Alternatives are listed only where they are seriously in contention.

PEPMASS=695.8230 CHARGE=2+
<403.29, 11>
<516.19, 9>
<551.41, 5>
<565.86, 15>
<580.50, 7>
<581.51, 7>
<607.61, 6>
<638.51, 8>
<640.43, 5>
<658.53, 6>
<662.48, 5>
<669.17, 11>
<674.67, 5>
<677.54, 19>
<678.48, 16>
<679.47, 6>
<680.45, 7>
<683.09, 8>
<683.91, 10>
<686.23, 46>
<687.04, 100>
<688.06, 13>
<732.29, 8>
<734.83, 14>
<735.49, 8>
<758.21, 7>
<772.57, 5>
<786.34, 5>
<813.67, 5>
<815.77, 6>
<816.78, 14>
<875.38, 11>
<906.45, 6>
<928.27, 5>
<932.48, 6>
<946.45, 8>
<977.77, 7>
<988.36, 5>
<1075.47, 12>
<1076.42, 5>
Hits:
  WEEAC[Carbamidomethyl]QAIVER [0.99]
Formula: C59H91N17O20S; Calculated monoisotopic mass: 1389.6347 Da; Error: -2.3 ppm; Share of listed intensity explained: 36%; Backbone bonds with an ion: 4 of 10
Ion assignments:
403.29,y3
516.19,b4
687.04,p-18^2
786.34,b6-18
875.38,y7
946.45,y8
988.36,b8
1075.47,y9
1076.42,y9 isotope

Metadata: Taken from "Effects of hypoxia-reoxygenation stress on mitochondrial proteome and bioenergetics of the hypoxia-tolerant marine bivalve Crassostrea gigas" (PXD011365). The sample was prepared from Magallana gigas. The study asks how hypoxia-reoxygenation stress changes mitochondrial function and the mitochondrial proteome and phosphoproteome of the hypoxia-tolerant Pacific oyster. Gill mitochondria from oysters exposed to normoxia (control), 24 h hypoxia, or hypoxia followed by 1 h reoxygenation were analysed. Total mitochondrial proteome (n=3 per condition) and phosphoprotein-enriched fractions (n=5 per condition) were measured. Digestion of the proteins employed trypsin. Fragmentation was done with CID. Low-resolution MS/MS; allow 0.5 m/z on fragment masses.